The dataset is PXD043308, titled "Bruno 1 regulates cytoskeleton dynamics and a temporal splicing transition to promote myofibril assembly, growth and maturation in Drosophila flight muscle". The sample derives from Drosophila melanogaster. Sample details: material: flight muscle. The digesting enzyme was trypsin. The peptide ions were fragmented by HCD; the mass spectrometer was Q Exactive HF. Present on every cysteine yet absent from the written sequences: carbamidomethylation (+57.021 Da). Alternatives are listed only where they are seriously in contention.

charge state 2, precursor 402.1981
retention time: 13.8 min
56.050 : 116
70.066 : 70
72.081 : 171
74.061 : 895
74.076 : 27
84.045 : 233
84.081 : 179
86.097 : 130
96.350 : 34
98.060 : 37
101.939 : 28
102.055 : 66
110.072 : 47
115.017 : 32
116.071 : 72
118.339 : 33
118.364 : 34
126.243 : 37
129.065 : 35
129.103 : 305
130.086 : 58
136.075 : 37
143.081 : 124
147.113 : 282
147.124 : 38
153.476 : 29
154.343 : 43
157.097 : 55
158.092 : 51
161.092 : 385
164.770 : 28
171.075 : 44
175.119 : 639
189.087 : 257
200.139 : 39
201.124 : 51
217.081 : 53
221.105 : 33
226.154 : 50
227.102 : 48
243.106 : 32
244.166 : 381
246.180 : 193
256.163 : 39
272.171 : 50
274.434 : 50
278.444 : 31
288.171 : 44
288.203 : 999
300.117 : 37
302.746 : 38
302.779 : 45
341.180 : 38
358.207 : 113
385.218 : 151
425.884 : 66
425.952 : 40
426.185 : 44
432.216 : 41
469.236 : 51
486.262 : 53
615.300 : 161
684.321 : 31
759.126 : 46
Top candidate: TSEQNPK (secure)
Calculated monoisotopic mass: 802.3821 Da
Error: -0.6 ppm
Intensity explained: 48%
Bond coverage: 5 of 6
Taxon: Drosophila melanogaster
Neutral mass: 802.382 Da
Identified fragments:
147.11 → y1
244.17 → y2
358.21 → y3
486.26 → y4
615.30 → y5
189.09 → b2
129.10 → y1-H2O
130.09 → y1-NH3
226.15 → y2-H2O
341.18 → y3-NH3
469.24 → y4-NH3
684.32 → y6-H2O
171.08 → b2-H2O
300.12 → b3-H2O
74.06 → a1
161.09 → a2
70.07 → immonium P
84.05 → immonium E-H2O
84.08 → immonium K-NH3
102.06 → immonium E